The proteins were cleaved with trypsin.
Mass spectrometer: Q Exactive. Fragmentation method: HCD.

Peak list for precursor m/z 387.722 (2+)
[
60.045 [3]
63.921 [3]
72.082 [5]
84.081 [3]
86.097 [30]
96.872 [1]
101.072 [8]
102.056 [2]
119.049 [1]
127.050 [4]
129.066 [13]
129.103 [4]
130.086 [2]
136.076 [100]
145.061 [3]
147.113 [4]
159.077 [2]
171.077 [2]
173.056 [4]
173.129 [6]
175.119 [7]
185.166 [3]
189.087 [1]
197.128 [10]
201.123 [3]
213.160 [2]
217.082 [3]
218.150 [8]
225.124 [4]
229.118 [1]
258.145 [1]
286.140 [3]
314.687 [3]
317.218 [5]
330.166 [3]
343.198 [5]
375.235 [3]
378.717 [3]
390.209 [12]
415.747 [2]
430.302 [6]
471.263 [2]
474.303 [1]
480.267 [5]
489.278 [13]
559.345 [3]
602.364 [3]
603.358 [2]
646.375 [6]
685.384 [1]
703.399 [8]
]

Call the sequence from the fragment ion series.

Precursor neutral mass is 773.429 Da (m/z 387.722, charge state 2+).

Series: y; read from: C-terminus; start: water plus a proton (19.018):
y1 147.113: +128.095 = K
y2 218.150: +71.037 = A
y3 317.218: +99.068 = V
y4 430.302: +113.084 = L/I
y5 559.345: +129.043 = E
y6 646.375: +87.030 = S
y7 703.399: +57.024 = G
Going from the last y ion to the whole peptide (MH+): 71.04 = A

The matched peptide reads AGSELVAK and has a calculated mass of 773.428 Da. The ladders do not distinguish L from I.

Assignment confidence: high
Labelled peaks: {"immonium S": 60.045, "immonium V": 72.082, "immonium K-NH3": 84.081, "immonium L/I": 86.097, "a2": 101.072, "immonium E": 102.056, "b2": 129.066, "y1-H2O": 129.103, "y1-NH3": 130.086, "y1": 147.113, "y2-NH3": 201.123, "y2": 218.150, "y6-H2O(2+)": 314.687, "y3": 317.218, "int. SEL": 330.166, "y7-H2O(2+)": 343.198, "precursor-H2O(2+)": 378.717, "y4": 430.302, "y5": 559.345, "y6": 646.375, "y7-H2O": 685.384, "y7": 703.399}
Probably co-isolated: GDIVTNR/2 at m/z 387.71, with b2 173.056, y1 175.119, b3 286.140, y3 390.209, y4 489.278, y5 602.364